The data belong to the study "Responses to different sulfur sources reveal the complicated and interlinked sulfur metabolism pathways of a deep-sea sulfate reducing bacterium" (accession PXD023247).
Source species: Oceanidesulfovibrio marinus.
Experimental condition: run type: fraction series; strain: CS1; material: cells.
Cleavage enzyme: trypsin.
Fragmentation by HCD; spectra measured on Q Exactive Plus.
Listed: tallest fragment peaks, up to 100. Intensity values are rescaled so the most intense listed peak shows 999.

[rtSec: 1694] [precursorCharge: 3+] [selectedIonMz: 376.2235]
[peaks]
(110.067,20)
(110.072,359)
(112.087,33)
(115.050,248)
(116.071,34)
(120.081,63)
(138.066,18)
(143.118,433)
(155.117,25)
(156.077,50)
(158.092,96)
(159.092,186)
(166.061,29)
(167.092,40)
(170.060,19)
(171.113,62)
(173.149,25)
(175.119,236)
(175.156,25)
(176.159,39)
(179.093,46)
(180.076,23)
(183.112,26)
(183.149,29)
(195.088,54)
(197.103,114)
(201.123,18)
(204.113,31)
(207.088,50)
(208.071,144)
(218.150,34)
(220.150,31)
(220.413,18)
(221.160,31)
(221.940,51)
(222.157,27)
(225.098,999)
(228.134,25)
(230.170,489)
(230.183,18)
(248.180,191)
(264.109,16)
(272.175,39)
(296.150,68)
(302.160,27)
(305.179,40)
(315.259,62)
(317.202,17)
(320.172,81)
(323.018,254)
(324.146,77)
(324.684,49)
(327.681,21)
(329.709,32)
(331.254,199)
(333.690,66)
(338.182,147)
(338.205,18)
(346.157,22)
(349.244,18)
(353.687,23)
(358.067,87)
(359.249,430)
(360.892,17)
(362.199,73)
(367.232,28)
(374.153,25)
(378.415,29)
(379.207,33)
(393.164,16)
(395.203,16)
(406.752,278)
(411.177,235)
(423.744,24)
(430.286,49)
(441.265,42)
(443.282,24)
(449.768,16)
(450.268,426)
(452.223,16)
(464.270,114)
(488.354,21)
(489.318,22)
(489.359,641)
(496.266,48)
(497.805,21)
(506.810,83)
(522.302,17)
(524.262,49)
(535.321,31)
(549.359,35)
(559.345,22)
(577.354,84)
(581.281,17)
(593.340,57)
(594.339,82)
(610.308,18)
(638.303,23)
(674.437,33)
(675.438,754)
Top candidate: GGLSHWIK(tmt)
Est. probability: 98%
Close rivals: none
Modified residues: a TMT 6/10/11-plex tag on K8
Matched intensity: 47%
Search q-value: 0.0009
From protein: Periplasmic [NiFe] hydrogenase large subunit (DQK91_07035, A0A6P1ZIP9)
Marked peaks:
ion	m/z
y(3)	675.438
y(2)	489.359
tag ion	230.170
y(1)-NH3	359.249
y(5)(2+)	450.268
imm(H)	110.072
y(4)(2+)	406.752
b(2)	115.050
internal SHW	411.177
imm(W)	159.092
internal LSH	338.182
y(6)(2+)	506.810
internal LSH-H2O	320.172
internal LSHW	524.262
y(5)-H2O(2+)	441.265
y(3)-NH3(2+)	329.709
y(7)(2+)	535.321
b(3)	228.134
b(6)	638.303
y(6)-H2O(2+)	497.805
a(6)	610.308
internal GLSH	395.203
b(5)	452.223
internal SHW-H2O	393.164